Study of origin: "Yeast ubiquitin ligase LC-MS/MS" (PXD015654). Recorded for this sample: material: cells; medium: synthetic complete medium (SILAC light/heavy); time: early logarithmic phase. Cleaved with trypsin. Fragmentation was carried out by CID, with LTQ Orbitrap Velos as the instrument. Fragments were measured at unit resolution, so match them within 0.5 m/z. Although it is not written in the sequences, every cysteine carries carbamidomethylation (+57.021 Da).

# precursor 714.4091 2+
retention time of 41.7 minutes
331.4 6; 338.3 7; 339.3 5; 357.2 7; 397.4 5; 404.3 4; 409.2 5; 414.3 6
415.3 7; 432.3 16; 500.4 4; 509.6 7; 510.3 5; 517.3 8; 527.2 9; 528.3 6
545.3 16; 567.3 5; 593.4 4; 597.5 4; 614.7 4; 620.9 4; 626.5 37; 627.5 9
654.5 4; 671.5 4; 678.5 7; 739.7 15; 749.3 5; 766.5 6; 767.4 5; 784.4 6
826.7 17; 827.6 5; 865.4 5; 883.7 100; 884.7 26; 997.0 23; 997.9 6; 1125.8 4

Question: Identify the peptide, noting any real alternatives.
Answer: STNEIGSIPVVIAK
Reliability: almost certain, 99%
Runners-up: none close

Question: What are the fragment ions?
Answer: 331.4: y3, 626.5: y6, 739.7: y7, 826.7: y8, 883.7: y9, 997.0: y10, 1125.8: y11, 432.3: b4, 545.3: b5, 414.3: b4-H2O, 415.3: b4-NH3, 527.2: b5-H2O, 784.4: b8-H2O, 404.3: a4, 517.3: a5, 627.5: y6 M+1, 827.6: y8 M+1, 884.7: y9 M+1, 997.9: y10 M+1